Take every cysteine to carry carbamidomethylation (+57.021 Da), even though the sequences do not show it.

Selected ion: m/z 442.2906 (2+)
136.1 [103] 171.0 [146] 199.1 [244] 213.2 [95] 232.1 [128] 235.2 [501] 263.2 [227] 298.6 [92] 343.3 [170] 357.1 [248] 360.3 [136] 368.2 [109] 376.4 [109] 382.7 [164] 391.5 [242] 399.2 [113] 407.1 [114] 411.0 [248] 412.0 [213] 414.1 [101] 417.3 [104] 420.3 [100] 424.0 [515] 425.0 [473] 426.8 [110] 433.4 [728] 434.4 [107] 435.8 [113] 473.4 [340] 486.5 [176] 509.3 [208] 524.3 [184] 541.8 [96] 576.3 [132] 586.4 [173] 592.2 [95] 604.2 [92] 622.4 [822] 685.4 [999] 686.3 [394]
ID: VVVLLQGR (near certain, 99%)
Molecular formula: C40H74N12O10 | Theoretical neutral mass: 882.5651 Da | Mass error: +1.8 ppm | Intensity explained: 39% | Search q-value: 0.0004
Peak assignments: y2+ = 232.1 | y3+ = 360.3 | y4+ = 473.4 | y5+ = 586.4 | y6+ = 685.4 | b2+ = 199.1 | b4+ = 411.0 | b5+ = 524.3 | a2+ = 171.0 | precursor-H2O++ = 433.4 | y6+ M+1 = 686.3

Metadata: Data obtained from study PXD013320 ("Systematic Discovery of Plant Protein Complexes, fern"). The material is from Ceratopteris richardii. Sample details: run type: fraction series; material: frond extract; extract: native extract, size exclusion chromatography. The proteins were cleaved with trypsin. The data come from Orbitrap Fusion. Fragment tolerance: 0.5 m/z.